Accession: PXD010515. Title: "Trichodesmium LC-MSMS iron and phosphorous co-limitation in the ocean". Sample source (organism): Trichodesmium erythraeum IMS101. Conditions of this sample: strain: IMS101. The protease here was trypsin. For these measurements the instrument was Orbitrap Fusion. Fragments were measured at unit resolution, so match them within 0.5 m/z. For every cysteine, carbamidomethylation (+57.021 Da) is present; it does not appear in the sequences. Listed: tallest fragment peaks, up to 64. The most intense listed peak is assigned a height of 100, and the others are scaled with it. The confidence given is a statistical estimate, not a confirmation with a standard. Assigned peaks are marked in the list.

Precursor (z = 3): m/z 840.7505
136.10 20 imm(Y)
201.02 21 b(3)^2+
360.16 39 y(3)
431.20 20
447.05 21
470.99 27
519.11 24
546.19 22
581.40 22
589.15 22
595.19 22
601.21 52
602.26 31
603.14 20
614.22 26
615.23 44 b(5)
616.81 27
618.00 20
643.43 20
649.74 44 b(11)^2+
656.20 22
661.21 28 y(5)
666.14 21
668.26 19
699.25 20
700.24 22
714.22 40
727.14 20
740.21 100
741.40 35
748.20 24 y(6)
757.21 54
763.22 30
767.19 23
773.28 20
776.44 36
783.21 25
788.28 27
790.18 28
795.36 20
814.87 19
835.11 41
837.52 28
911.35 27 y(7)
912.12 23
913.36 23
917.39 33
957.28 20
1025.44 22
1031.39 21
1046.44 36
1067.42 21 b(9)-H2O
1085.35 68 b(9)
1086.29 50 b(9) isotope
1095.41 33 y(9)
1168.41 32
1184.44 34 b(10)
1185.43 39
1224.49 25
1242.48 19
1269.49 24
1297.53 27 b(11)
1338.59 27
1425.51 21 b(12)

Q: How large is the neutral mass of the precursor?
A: Subtract 1.00728 from the m/z and multiply the result by 3: 2519.230 Da.

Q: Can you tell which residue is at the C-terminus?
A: It is lysine (K).

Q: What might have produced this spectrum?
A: REDLTPDEEVIQAIYSWDGRK (0.99)

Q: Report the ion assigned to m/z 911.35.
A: The identity of the m/z 911.35 peak is y(7): the last 7 residues (YSWDGRK), charge 1+.

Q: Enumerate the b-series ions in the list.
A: b3, b5, b9, b10, b11 and b12.